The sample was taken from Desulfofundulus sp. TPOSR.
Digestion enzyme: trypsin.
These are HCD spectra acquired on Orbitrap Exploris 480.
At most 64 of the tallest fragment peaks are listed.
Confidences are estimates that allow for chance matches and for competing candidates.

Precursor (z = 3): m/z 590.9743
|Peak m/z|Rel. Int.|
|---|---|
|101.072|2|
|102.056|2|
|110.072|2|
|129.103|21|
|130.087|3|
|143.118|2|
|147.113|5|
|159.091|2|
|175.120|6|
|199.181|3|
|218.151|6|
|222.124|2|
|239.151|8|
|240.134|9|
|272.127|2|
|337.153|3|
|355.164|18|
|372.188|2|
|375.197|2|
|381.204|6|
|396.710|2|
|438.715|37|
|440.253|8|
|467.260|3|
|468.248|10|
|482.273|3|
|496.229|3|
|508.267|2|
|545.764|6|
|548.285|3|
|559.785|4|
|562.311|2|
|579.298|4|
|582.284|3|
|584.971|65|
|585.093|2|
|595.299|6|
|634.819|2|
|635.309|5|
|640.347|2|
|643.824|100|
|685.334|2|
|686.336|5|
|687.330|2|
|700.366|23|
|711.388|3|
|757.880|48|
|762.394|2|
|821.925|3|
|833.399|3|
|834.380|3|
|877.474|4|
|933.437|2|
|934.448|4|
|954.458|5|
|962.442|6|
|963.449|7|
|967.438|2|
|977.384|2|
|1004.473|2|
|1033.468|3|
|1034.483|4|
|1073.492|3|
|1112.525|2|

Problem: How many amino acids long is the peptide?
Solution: It has 15 residues.

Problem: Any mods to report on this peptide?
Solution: Nope.

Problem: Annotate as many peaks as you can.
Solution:
175.12 y1 +R
375.20 y3 +AE
381.20 y6^2+ +RTE
438.72 y7^2+ +D
496.23 y8^2+ +D
545.76 y9^2+ +V
595.30 y10^2+ +V
643.82 y11^2+ +P
700.37 y12^2+ +L
757.88 y13^2+ +D
821.93 y14^2+ +K
548.29 y14^3+
372.19 b3 +QKD
1073.49 y9-17
634.82 y11-18^2+
635.31 y11-17^2+
239.15 b2-18
240.13 b2-17
355.16 b3-17
467.26 b4-18
468.25 b4-17
877.47 b8-18
101.07 a1
584.97 precursor-18^3+
102.06 imm(E)

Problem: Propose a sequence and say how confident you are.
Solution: QKDLPVVDDRTEAER
Assignment confidence: 99%
Alternatives: none close